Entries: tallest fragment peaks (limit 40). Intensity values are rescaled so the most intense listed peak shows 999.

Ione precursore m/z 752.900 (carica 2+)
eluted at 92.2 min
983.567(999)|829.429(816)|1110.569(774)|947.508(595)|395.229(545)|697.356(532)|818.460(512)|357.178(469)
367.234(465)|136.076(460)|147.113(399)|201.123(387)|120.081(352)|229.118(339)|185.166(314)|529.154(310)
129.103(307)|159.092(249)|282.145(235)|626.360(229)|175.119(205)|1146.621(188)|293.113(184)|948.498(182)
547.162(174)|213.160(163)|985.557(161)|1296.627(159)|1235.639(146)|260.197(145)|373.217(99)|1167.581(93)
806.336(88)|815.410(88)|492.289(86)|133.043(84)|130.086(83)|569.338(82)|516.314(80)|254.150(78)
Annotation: {"y1": 147.11, "y2": 260.20, "y7": 818.46, "y8": 947.51, "y9": 1110.57, "b3": 282.15, "b4": 395.23, "y1-H2O": 129.10, "y1-NH3": 130.09, "a3": 254.15, "a4": 367.23, "immonium Y": 136.08}
Best hit: [-17.0265]-QAVIYESEQTLIK 0.99
Chemical formula: C68H109N15O23; Explained intensity: 39%; Bonds covered: 6 of 12; Protein: BCLAF1 and THRAP3 family member 3 (BCLAF3, A2AJT9); Location: 535-547; Neutral mass: 1503.785 Da; Residues whose order the peaks leave open: Q1-V3, S7-L11

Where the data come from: Origin (species): Homo sapiens. Sample conditions: strain: U2OS; treatment: hydroxyurea; time: 24 h; extract: His10-SUMO-2 conjugate purification (denaturing). The sample was digested using trypsin. Fragmentation was done with HCD.